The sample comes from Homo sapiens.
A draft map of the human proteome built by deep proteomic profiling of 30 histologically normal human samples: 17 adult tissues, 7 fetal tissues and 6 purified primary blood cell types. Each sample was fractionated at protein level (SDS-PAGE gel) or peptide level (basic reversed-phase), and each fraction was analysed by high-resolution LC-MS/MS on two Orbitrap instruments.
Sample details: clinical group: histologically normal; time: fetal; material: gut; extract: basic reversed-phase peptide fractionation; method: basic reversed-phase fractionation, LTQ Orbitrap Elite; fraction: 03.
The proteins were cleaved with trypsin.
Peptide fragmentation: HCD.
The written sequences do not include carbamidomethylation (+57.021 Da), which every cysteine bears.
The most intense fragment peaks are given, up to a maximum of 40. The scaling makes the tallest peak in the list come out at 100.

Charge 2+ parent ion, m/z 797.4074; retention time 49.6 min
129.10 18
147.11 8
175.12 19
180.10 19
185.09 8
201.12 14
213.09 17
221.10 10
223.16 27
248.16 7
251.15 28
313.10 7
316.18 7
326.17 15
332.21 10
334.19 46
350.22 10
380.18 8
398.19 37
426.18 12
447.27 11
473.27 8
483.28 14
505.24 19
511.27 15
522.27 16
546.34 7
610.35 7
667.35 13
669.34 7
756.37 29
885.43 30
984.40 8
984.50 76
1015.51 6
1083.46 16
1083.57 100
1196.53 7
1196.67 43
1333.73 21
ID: LM(ox)HLVVESFPSYR (high)
Mods: oxidation on M2; Formula: C73H112N18O20S; Theoretical neutral mass: 1592.8021 Da
Fragment ions: 175.12 (y1) | 334.19 (b3-64) | 350.22 (internal HLV) | 380.18 (b3-18) | 398.19 (b3) | 447.27 (b4-64) | 483.28 (a4) | 505.24 (y4-17) | 511.27 (b4) | 522.27 (y4) | 546.34 (b5-64) | 667.35 (y11(2+)) | 756.37 (y6)